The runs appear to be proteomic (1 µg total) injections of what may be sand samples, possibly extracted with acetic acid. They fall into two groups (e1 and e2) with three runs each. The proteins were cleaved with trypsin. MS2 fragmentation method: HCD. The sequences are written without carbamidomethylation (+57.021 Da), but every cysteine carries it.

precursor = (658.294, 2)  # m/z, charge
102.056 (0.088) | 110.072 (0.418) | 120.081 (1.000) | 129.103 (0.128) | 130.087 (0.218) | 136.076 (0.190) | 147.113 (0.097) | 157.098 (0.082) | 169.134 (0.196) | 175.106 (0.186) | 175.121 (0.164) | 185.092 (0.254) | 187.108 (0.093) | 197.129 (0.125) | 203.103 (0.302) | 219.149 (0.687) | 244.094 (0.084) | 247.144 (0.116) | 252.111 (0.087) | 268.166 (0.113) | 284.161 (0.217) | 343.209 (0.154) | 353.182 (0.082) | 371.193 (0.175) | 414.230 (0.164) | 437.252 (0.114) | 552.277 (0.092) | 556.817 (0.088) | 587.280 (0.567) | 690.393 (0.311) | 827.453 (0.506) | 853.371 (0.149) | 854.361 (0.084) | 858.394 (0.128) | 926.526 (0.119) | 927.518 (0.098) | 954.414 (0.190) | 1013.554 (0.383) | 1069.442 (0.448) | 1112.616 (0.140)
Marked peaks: 175.121 = y1 +R; 437.252 = y3 +VY; 552.277 = y4 +D; 853.371 = y7 +GED; 954.414 = y8 +T; 1069.442 = y9 +D; 247.144 = b2 +FV; 219.149 = a2; 102.056 = E immonium; 120.081 = F immonium; 136.076 = Y immonium
Proposed peptide: FVDTGEDDVYR (prob. 99%)
Formula: C57H82N14O22
Explained intensity: 37%
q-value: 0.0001
Stretches of unproven order: F1-V2, G5-D7, V9-Y10